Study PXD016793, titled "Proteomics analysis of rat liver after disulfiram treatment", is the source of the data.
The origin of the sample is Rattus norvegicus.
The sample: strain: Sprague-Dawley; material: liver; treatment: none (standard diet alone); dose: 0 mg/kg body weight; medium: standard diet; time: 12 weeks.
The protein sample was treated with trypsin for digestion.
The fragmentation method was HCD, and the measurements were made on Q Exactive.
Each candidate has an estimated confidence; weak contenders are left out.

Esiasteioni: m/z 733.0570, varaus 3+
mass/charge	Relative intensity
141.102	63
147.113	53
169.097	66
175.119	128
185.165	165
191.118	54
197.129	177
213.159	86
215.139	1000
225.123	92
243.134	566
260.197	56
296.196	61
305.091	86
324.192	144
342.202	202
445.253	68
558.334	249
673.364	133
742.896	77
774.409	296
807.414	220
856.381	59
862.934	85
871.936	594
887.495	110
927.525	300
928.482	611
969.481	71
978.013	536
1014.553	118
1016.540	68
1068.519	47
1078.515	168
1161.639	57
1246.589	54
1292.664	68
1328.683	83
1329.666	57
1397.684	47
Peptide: EIVIEERPSQELTDLNGVR - 0.99
Mods: none | Formula: C93H157N27O34 | Monoisotopic mass: 2196.1386 Da | Neutral mass: 2196.149 Da
Explained peaks:
y1: 175.119
internal-IV-CO: 185.165
internal-IV: 213.159
a2: 215.139
b2-H2O: 225.123
b2: 243.134
b3-H2O: 324.192
b3: 342.202
y4: 445.253
y5: 558.334
y6: 673.364
y13^2+: 742.896
y7: 774.409
y14^2+: 807.414
y15-H2O^2+: 862.934
y15^2+: 871.936
y8: 887.495
y16^2+: 928.482
y17^2+: 978.013
y9: 1016.540
y12: 1328.683